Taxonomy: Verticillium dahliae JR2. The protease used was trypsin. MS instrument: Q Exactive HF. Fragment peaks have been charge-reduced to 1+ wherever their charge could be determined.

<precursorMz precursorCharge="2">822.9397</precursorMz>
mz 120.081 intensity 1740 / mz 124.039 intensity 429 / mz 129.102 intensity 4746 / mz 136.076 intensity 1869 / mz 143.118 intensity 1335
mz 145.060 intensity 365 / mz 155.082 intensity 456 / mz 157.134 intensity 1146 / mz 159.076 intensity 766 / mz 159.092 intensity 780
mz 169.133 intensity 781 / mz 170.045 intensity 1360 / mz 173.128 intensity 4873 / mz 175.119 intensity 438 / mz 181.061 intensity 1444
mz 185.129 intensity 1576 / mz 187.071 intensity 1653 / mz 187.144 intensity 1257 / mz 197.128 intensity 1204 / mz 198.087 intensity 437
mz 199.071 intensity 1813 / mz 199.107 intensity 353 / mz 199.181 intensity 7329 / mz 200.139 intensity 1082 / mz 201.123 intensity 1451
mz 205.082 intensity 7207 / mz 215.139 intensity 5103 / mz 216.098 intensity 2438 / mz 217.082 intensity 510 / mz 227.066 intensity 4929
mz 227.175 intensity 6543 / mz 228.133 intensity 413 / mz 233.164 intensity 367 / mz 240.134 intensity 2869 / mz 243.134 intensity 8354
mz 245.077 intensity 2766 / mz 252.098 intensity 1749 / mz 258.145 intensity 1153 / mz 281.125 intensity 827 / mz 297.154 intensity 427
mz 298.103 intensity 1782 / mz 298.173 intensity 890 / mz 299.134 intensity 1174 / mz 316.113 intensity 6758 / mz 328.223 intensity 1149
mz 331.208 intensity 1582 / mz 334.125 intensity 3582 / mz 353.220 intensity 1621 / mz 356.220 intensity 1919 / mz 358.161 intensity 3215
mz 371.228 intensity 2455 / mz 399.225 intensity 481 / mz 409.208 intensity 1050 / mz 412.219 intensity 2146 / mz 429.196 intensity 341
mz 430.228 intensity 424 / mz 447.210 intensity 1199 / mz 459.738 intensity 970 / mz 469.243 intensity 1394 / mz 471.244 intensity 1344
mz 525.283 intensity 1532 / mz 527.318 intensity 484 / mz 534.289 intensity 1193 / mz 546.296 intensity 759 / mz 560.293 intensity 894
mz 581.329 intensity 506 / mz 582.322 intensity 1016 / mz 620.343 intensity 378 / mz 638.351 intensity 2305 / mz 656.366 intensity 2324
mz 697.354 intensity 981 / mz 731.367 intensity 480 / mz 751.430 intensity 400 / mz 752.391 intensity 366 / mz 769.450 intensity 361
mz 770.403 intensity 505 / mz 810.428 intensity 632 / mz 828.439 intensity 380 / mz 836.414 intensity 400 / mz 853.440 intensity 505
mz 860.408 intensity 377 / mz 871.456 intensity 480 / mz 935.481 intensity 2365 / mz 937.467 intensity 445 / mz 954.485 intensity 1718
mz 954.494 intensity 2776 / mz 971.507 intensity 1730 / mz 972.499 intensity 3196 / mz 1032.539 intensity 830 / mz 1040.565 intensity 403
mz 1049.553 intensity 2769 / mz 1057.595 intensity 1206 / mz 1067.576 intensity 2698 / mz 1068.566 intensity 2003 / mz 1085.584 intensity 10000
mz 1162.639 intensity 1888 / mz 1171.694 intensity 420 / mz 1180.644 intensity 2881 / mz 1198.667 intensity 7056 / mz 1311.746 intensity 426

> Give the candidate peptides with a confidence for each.
EKLDGINTTILIEDA (99%)

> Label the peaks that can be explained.
* 187.071 = y2-H2O
* 205.082 = y2
* 240.134 = b2-H2O
* 258.145 = b2
* 316.113 = y3-H2O
* 328.223 = internal TIL
* 334.125 = y3
* 353.220 = b3-H2O
* 356.220 = internal LIE
* 358.161 = internal IED
* 371.228 = b3
* 399.225 = internal LDGI
* 429.196 = y4-H2O
* 430.228 = internal INTT
* 447.210 = y4
* 471.244 = internal LIED
* 534.289 = b10-H2O 2+
* 560.293 = y5
* 638.351 = b6-H2O
* 656.366 = b6
* 752.391 = b7-H2O
* 770.403 = b7
* 853.440 = b8-H2O
* 871.456 = b8
* 954.485 = b9-H2O
* 971.507 = y9-H2O
* 972.499 = b9
* 1057.595 = a10
* 1067.576 = b10-H2O
* 1068.566 = b10-NH3
* 1085.584 = b10
* 1198.667 = b11
* 1311.746 = b12

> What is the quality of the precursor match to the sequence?
We calculate m/z 822.9382, so the error is +1.9 ppm.

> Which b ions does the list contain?
b2, b3, b6, b7, b8, b9, b10, b11 and b12.

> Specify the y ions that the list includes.
y2, y3, y4 and y5.

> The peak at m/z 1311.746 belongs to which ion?
m/z 1311.746 corresponds to b12, i.e. the first 12 residues (EKLDGINTTILI), charge 1+.